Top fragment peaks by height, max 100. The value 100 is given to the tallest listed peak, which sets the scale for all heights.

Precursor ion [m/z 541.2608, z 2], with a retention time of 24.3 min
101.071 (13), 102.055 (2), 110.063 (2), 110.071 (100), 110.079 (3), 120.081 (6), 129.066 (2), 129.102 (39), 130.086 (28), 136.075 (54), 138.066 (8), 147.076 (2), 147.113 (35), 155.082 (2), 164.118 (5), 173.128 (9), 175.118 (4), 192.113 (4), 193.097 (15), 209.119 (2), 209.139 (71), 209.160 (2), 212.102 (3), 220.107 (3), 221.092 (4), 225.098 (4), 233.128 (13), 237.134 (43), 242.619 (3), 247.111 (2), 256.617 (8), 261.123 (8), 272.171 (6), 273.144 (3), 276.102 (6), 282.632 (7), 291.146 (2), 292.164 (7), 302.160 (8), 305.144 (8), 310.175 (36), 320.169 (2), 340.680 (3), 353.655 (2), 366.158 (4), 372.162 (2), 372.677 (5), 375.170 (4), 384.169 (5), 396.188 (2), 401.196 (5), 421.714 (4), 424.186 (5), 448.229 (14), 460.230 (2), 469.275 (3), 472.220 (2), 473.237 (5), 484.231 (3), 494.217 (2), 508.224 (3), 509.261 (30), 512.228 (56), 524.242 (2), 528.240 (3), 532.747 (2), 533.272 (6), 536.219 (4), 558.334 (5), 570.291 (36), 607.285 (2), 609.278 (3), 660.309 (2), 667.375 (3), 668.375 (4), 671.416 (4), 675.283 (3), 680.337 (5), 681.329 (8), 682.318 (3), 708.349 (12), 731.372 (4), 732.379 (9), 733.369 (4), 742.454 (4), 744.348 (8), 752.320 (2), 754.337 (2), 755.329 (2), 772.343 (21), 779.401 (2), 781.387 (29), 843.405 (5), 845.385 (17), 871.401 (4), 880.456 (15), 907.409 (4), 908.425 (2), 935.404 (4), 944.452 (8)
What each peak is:
147.113,y1 +K
310.175,y2 +Y
473.237,y3 +Y
570.291,y4 +P
845.385,y6 +M(ox)Q
944.452,y7 +V
237.134,b2 +HV
384.169,b3 +M(ox)
512.228,b4 +Q
256.617,b4(2+)
609.278,b5 +P
305.144,b5(2+)
772.343,b6 +Y
935.404,b7 +Y
129.102,y1-H2O
130.086,y1-NH3
292.164,y2-H2O
681.329,y5-NH3
781.387,y6-CH4SO
880.456,y7-CH4SO
320.169,b3-CH4SO
366.158,b3-H2O
448.229,b4-CH4SO
494.217,b4-H2O
708.349,b6-CH4SO
754.337,b6-H2O
209.139,a2
484.231,a4
744.348,a6
907.409,a7
509.261,p-CH4SO(2+)
532.747,p-NH3(2+)
233.128,internal-PY-CO
247.111,internal-VM(ox)
261.123,internal-PY
276.102,internal-M(ox)Q
375.170,internal-VM(ox)Q
424.186,internal-PYY
472.220,internal-VM(ox)QP
536.219,internal-M(ox)QPY
101.071,imm Q
110.071,imm H
136.075,imm Y
Plausible peptides:
1) HVM(ox)QPYYK (99%)
Modifications: oxidation on M3
Molecular formula: C50H72N12O13S
Precursor mass error: +0.7 ppm
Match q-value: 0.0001
Source protein: DNA-dependent protein kinase catalytic subunit (PRKDC, P78527)
Location: 783-790
Organism: Homo sapiens
Neutral mass: 1080.507 Da
Order not shown by the fragments: none

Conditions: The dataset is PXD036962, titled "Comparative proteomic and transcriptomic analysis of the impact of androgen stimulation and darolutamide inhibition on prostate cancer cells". The sample comes from Homo sapiens. Experimental condition: strain: VCaP; material: prostate cancer cell line. Peptides were produced with trypsin as the protease. Instrument used: Q Exactive Plus. Fragmentation used: HCD.